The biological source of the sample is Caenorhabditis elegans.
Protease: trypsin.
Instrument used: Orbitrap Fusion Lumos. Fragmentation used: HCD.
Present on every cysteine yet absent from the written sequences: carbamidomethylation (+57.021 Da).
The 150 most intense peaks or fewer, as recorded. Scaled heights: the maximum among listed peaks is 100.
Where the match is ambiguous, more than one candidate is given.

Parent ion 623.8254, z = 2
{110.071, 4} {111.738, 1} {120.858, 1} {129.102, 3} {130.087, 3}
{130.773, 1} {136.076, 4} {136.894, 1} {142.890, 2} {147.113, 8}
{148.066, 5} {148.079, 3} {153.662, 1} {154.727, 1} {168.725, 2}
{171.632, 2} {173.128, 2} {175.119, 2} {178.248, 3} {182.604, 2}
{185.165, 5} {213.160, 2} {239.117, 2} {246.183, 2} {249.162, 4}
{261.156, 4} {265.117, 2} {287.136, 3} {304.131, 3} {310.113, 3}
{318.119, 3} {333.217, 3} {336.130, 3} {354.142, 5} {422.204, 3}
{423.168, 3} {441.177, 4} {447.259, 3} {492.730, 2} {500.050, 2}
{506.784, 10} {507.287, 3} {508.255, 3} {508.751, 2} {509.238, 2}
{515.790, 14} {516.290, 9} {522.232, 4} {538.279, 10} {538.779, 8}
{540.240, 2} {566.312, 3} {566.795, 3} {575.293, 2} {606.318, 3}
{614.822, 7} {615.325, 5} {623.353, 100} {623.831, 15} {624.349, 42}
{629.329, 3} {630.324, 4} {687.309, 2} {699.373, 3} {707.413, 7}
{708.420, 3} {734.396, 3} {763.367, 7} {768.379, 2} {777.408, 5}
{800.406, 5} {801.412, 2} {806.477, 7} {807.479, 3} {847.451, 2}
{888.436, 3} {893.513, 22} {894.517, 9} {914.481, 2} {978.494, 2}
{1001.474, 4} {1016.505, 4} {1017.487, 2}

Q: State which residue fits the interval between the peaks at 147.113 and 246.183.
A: The interval measures 99.070 and matches valine (V), residue mass 99.068.

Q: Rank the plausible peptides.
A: DTHSVFLNSVK
How sure: 99%

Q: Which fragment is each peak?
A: 147.113 -> y1, 246.183 -> y2, 333.217 -> y3, 447.259 -> y4, 707.413 -> y6, 806.477 -> y7, 893.513 -> y8, 515.790 -> y9++, 566.312 -> y10++, 354.142 -> b3, 441.177 -> b4, 540.240 -> b5, 687.309 -> b6, 800.406 -> b7, 1001.474 -> b9, 129.102 -> y1-H2O, 130.087 -> y1-NH3, 506.784 -> y9-H2O++, 336.130 -> b3-H2O, 423.168 -> b4-H2O, 522.232 -> b5-H2O, 492.730 -> b9-NH3++, 614.822 -> precursor-H2O++, 623.831 -> precursor++, 239.117 -> internal TH, 110.071 -> imm. H, 507.287 -> y9-H2O++ M+1, 516.290 -> y9++ M+1, 615.325 -> precursor-H2O++ M+1, 708.420 -> y6 M+1, 801.412 -> b7 M+1, 807.479 -> y7 M+1, 894.517 -> y8 M+1

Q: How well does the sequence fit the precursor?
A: Computed m/z 623.8250, giving +0.7 ppm error.